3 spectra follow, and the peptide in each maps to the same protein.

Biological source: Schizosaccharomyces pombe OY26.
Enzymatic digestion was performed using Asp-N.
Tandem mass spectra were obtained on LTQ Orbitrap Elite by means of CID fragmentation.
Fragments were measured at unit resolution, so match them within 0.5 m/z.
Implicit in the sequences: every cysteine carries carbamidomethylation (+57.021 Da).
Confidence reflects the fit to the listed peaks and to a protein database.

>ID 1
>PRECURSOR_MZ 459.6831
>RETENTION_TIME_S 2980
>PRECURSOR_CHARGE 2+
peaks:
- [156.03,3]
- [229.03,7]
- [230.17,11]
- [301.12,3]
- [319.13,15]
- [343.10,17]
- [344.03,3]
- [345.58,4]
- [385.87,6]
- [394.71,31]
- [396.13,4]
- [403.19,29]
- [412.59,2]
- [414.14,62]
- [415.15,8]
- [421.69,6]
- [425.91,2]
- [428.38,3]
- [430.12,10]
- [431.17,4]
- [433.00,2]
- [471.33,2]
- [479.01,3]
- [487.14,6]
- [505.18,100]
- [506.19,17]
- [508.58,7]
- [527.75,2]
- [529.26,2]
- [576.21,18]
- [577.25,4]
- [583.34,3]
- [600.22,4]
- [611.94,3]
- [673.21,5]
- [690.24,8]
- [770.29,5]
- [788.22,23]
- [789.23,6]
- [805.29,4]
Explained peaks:
  156.03 y1+
  319.13 y2+
  505.18 y4+
  576.21 y5+
  690.24 y6+
  345.58 y6++
  805.29 y7+
  403.19 y7++
  229.03 b2+
  343.10 b3+
  414.14 b4+
  600.22 b6+
  301.12 y2-H2O+
  430.12 y3-H2O+
  487.14 y4-H2O+
  673.21 y6-NH3+
  788.22 y7-NH3+
  396.13 b4-H2O+
  415.15 b4+ M+1
  506.19 y4+ M+1
  577.25 y5+ M+1
  789.23 y7-NH3+ M+1
Likeliest peptide: [Acetyl]-ADNAGEYH (high)

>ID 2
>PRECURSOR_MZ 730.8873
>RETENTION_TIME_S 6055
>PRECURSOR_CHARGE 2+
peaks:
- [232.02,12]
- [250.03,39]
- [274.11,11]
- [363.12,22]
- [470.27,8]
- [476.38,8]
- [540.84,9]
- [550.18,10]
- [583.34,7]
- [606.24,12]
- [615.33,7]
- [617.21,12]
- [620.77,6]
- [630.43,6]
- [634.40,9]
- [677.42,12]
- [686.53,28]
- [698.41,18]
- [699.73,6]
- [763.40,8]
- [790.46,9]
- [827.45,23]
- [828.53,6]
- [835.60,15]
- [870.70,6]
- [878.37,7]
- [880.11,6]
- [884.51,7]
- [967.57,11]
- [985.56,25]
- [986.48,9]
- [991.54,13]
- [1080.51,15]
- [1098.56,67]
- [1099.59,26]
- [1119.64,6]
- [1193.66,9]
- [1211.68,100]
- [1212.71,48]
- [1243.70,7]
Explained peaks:
  250.03 y2+
  363.12 y3+
  476.38 y4+
  634.40 y6+
  763.40 y7+
  878.37 y8+
  991.54 y9+
  1119.64 y10+
  470.27 b4+
  583.34 b5+
  698.41 b6+
  827.45 b7+
  884.51 b8+
  985.56 b9+
  1098.56 b10+
  1211.68 b11+
  686.53 b12++
  232.02 y2-H2O+
  967.57 b9-H2O+
  1080.51 b10-H2O+
  1193.66 b11-H2O+
  828.53 b7+ M+1
  986.48 b9+ M+1
  1099.59 b10+ M+1
  1212.71 b11+ M+1
Likeliest peptide: DILKLDEGTIICA (high)

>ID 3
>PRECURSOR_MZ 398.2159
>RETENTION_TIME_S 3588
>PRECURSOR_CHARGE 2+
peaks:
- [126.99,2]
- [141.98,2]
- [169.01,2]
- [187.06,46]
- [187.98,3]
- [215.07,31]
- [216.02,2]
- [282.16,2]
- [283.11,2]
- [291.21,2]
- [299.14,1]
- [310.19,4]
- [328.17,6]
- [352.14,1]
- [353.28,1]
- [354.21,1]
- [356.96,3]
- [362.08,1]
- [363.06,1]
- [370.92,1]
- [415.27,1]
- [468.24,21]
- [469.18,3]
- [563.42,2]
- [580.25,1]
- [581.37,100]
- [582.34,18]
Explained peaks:
  468.24 y4+
  581.37 y5+
  215.07 b2+
  328.17 b3+
  187.06 a2+
  469.18 y4+ M+1
  582.34 y5+ M+1
Likeliest peptide: DVLSAYK (fairly high)

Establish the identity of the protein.
Plasma membrane ATPase 1 (pma1, P09627).

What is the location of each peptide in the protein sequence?
ADNAGEYH (2-9), DILKLDEGTIICA (198-210), DVLSAYK (491-497).

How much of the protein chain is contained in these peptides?
Covered: 28 of 919 residues = 3%.